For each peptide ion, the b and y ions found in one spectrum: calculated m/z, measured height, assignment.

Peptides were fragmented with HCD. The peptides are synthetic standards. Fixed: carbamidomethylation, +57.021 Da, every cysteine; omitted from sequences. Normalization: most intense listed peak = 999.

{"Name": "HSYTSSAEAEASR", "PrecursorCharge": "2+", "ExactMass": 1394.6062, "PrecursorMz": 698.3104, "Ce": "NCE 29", "mz": [175.119, 225.098, 262.151, 333.188, 388.162, 432.180, 454.209, 462.231, 467.699, 489.209, 504.733, 532.220, 533.268, 567.739, 576.241, 586.265, 629.781, 662.310, 663.273, 733.348, 734.310, 820.380, 863.353, 907.412, 934.390, 1008.459, 1063.433, 1134.470, 1171.523, 1221.502, 1258.555], "intensity": [49, 999, 17, 105, 176, 6, 2, 30, 6, 73, 4, 10, 106, 2, 36, 5, 7, 71, 22, 85, 26, 123, 32, 195, 13, 280, 22, 11, 541, 7, 451], "assignment": ["y1", "b2", "y2", "y3", "b3", "b8²⁺", "y9²⁺", "y4", "b9²⁺", "b4", "y10²⁺", "b10²⁺", "y5", "b11²⁺", "b5", "y11²⁺", "y12²⁺", "y6", "b6", "y7", "b7", "y8", "b8", "y9", "b9", "y10", "b10", "b11", "y11", "b12", "y12"]}

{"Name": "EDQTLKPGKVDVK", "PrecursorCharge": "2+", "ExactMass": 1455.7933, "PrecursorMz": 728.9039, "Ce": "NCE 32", "mz": [147.113, 245.077, 246.181, 361.208, 373.135, 435.774, 460.277, 474.183, 542.840, 587.267, 588.372, 606.317, 606.869, 645.393, 655.851, 664.383, 715.362, 742.446, 812.415, 870.541, 983.625, 997.531, 1084.672, 1096.600, 1211.627, 1310.695], "intensity": [231, 37, 648, 148, 179, 12, 89, 260, 34, 137, 18, 103, 140, 66, 49, 74, 11, 999, 16, 393, 133, 35, 128, 29, 247, 70], "assignment": ["y1", "b2", "y2", "y3", "b3", "y8²⁺", "y4", "b4", "y10²⁺", "b5", "y5", "b11²⁺", "y11²⁺", "y6", "b12²⁺", "y12²⁺", "b6", "y7", "b7", "y8", "y9", "b9", "y10", "b10", "b11", "b12"]}

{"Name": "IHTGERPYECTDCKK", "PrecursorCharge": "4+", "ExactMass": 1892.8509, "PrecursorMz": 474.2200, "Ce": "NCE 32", "mz": [147.113, 218.123, 251.150, 271.119, 275.208, 275.636, 326.160, 347.685, 352.198, 400.839, 406.175, 435.238, 477.743, 514.894, 542.265, 548.577, 550.265, 552.228, 583.256, 594.263, 600.755, 622.280, 651.313, 678.805, 730.317, 743.327, 771.837, 811.344, 822.361, 940.386], "intensity": [318, 574, 999, 62, 130, 39, 82, 24, 91, 36, 151, 583, 175, 142, 247, 599, 519, 151, 91, 473, 116, 57, 353, 68, 31, 144, 480, 228, 167, 50], "assignment": ["y1", "y3²⁺", "b2", "y6³⁺", "y2", "y4²⁺", "y5²⁺", "b6²⁺", "b3", "y9³⁺", "y6²⁺", "y3", "b8²⁺", "y12³⁺", "b9²⁺", "y13³⁺", "y4", "y8²⁺", "b14³⁺", "y14³⁺", "y9²⁺", "b10²⁺", "y5", "y10²⁺", "b12²⁺", "y11²⁺", "y12²⁺", "y6", "y13²⁺", "y7"]}